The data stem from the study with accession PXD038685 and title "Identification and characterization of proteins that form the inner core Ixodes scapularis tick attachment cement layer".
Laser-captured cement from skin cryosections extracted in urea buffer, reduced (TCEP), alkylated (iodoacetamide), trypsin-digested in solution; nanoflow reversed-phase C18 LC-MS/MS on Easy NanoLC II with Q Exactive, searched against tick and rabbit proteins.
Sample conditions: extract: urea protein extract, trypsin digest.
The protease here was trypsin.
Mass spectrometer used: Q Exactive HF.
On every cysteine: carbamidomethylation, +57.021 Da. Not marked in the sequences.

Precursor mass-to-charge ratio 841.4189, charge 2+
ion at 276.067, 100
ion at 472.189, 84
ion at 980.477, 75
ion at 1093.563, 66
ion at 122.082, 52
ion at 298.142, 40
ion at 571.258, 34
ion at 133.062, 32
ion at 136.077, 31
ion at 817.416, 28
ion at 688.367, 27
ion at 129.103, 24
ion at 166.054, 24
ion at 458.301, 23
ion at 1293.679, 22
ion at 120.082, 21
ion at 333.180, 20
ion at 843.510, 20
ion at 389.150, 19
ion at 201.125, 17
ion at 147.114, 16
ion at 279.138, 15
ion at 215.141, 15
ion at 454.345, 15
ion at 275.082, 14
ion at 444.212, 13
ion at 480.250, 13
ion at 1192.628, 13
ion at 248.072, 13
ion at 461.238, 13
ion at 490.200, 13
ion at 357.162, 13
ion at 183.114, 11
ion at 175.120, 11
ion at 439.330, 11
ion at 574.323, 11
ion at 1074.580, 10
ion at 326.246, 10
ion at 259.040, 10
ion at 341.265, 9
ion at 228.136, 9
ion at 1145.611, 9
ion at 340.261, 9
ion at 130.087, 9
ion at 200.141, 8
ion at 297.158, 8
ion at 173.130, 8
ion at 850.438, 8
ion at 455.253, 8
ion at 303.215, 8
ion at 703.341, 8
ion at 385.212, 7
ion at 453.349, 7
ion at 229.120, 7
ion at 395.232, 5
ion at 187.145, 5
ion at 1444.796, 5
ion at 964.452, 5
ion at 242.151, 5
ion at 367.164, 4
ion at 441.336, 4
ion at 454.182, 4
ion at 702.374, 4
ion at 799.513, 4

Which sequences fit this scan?
N[Deamidated]CITVIYENLQGEK
Estimated probability: 99%
Competing matches: none close

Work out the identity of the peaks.
276.067 b2; 472.189 b4-H2O; 980.477 y8; 1093.563 y9; 571.258 b5-H2O; 136.077 imm Y; 817.416 y7; 688.367 y6; 129.103 y1-H2O; 1293.679 y11; 333.180 y3; 389.150 b3; 201.125 int. TV; 147.114 y1; 215.141 int. IT; 444.212 y4-NH3; 1192.628 y10; 248.072 a2; 461.238 y4; 490.200 b4; 183.114 int. TV-H2O; 574.323 y5; 259.040 b2-NH3; 228.136 int. NL; 130.087 y1-NH3; 200.141 int. NL-CO; 173.130 int. TV-CO; 187.145 int. IT-CO; 242.151 int. LQ